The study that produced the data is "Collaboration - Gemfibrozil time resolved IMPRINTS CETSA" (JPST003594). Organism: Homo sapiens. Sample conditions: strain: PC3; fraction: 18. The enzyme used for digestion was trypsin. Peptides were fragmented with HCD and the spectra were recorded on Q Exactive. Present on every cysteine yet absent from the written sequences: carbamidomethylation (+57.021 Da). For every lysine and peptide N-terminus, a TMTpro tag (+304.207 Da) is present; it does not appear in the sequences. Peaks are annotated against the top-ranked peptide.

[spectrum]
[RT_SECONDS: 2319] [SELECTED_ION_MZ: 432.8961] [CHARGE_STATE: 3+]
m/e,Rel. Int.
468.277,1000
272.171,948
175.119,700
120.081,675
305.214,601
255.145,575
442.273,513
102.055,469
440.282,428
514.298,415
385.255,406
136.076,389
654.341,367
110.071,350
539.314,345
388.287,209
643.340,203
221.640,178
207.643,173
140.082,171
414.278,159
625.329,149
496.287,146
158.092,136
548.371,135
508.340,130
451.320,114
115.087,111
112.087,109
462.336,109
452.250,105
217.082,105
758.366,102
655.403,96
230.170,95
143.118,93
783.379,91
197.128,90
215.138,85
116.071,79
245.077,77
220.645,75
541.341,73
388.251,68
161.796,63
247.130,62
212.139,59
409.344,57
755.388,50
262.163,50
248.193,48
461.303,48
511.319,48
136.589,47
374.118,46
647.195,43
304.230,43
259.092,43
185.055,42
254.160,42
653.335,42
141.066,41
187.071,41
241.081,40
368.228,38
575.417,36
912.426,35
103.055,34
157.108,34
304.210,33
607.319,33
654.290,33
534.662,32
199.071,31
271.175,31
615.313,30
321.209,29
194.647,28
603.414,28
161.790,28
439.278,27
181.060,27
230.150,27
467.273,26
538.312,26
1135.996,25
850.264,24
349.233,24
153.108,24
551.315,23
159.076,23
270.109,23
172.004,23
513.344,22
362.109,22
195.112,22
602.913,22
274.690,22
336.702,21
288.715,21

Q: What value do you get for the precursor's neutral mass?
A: Applying (m/z − 1.00728) × 3 yields 1295.666 Da.

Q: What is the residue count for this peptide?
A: Residue count: 8.

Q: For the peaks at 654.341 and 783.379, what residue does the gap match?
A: A gap of 129.038 fits glutamate (E), residue mass 129.043.

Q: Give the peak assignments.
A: {"y1+ +R": 175.119, "y2+ +P": 272.171, "y2++": 136.589, "y3+ +I": 385.255, "y4+ +E": 514.298, "y5+ +E": 643.340, "y6+ +D": 758.366, "b1+ +Y": 468.277, "b2+ +A": 539.314, "b3+ +D": 654.341, "b4+ +E": 783.379, "b5+ +E": 912.426, "y1-H2O+": 157.108, "y1-NH3+": 158.092, "y2-H2O+": 254.160, "y2-NH3+": 255.145, "y3-NH3+": 368.228, "y4-H2O+": 496.287, "y5-H2O+": 625.329, "a1+": 440.282, "a2+": 511.319, "a4+": 755.388, "AD-CO internal": 159.076, "AD internal": 187.071, "DE-CO internal": 217.082, "EE-H2O internal": 241.081, "DE internal": 245.077, "EE internal": 259.092, "DEE internal": 374.118, "immonium E": 102.055, "immonium R-NH3": 112.087, "immonium Y": 136.076, "cleaved tag": 305.214}

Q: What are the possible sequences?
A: YADEEIPR
Posterior probability: 99%

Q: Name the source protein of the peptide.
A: Filamin-B (FLNB, O75369), residues 1497 to 1504.